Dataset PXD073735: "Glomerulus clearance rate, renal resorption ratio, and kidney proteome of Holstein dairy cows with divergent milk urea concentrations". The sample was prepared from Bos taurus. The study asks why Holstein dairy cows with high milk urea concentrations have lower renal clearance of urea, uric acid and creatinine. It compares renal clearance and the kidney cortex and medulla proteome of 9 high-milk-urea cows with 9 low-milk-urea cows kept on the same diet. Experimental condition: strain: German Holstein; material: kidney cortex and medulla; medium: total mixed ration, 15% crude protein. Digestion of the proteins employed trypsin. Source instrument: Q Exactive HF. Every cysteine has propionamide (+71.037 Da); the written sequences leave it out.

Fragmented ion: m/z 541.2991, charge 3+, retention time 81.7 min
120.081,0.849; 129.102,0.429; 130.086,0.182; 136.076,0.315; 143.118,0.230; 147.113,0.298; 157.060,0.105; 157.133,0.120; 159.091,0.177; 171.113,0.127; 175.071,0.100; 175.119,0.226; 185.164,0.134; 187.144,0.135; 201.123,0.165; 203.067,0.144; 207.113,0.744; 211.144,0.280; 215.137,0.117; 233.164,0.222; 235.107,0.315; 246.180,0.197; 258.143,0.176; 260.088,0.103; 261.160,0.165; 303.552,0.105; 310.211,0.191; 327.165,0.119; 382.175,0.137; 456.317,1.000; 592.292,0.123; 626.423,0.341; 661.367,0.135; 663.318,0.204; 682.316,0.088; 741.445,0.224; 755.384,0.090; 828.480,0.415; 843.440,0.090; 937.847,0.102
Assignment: SFFIEGISDGIPLVK, 99%
Modified residues: none
Intensity explained: 77%
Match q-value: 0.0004
Residues the ladder does not order: S1-F2, I4-I7, G10-I11, P12-L13
Labelled peaks: 120.081 -> imm. F, 129.102 -> y(1)-H2O, 130.086 -> y(1)-NH3, 143.118 -> int GI-CO, 147.113 -> y(1), 171.113 -> int GI, 175.071 -> int SD-CO, 201.123 -> int IS, 203.067 -> int SD, 207.113 -> a(2), 211.144 -> int IP, 233.164 -> int FI-CO, 235.107 -> b(2), 246.180 -> y(2), 258.143 -> int GIS, 260.088 -> int SDG, 261.160 -> int FI, 310.211 -> int PLV, 382.175 -> b(3), 456.317 -> y(4), 626.423 -> y(6), 663.318 -> b(6)-H2O, 741.445 -> y(7), 828.480 -> y(8)